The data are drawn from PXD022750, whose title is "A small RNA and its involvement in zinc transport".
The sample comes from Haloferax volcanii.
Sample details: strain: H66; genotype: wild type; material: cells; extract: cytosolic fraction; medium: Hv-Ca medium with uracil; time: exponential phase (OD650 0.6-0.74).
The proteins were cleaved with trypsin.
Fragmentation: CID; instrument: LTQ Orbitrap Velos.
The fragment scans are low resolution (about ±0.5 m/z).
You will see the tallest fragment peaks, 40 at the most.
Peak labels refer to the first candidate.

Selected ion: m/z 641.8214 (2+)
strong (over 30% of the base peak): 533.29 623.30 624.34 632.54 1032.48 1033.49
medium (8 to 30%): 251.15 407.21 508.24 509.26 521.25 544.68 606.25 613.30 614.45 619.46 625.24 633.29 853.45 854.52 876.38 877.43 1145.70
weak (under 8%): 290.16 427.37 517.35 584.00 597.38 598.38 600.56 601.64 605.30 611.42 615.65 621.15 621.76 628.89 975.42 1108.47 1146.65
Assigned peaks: y4+ (517.35), y7+ (876.38), y9+ (1032.48), y10+ (1145.70), b2+ (251.15), b4+ (407.21), b5+ (508.24), b10+ (1108.47), precursor-H2O++ (632.54), y9+ 13C (1033.49), y10+ 13C (1146.65)
Possible peptides:
1. HLGVTEEQVDR (prob. 99%)
Modified residues: none
Chemical formula: C53H87N17O20
Error: -2.4 ppm
Bond coverage: 6 of 10
Precursor neutral mass: 1281.628 Da
Order not fixed by the main ion series: G3-V4, Q8-D10